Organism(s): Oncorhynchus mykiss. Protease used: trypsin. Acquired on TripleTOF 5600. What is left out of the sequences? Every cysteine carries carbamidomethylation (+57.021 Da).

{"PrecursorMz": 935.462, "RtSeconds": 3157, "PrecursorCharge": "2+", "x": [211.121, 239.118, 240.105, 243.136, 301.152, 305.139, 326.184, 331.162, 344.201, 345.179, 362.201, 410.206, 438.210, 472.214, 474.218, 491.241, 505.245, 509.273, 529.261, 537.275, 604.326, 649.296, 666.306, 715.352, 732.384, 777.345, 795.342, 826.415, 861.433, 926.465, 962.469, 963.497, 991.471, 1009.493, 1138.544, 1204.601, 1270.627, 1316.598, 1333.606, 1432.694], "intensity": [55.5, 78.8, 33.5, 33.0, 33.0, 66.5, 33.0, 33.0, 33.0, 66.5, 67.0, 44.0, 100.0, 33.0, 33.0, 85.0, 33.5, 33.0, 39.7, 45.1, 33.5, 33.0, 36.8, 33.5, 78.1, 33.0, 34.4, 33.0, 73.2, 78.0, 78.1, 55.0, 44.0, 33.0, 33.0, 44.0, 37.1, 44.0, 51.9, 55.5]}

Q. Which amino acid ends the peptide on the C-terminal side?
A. Lysine [K].

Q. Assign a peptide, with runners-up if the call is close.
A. HTQAVEELTEQLEQSK - 99%

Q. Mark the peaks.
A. b4+ (438.210); y4+ (491.241); b2+ (239.118); y6+ (732.384); y8+ (962.469); precursor-H2O++ (926.465); y7+ (861.433); y3+ (362.201); y3-NH3+ (345.179); a2+ (211.121); y12+ (1432.694); b5+ (537.275); b9-H2O+ (991.471); y10+ (1204.601); y11-NH3+ (1316.598); b6+ (666.306); b9++ (505.245); y5+ (604.326); y6-NH3+ (715.352); y4-NH3+ (474.218); b6-NH3+ (649.296); b7-H2O+ (777.345); b9+ (1009.493); b10+ (1138.544)

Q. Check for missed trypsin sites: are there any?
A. Missed cleavages: none.

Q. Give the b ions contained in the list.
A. b2, b4, b5, b6, b9 and b10.

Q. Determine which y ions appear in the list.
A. y3, y4, y5, y6, y7, y8, y10 and y12.

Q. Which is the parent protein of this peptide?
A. Myosin motor domain-containing protein (GSONMT00015812001, A0A060XNK2), residues 1265 to 1280; number of other genes with the same peptide: 3.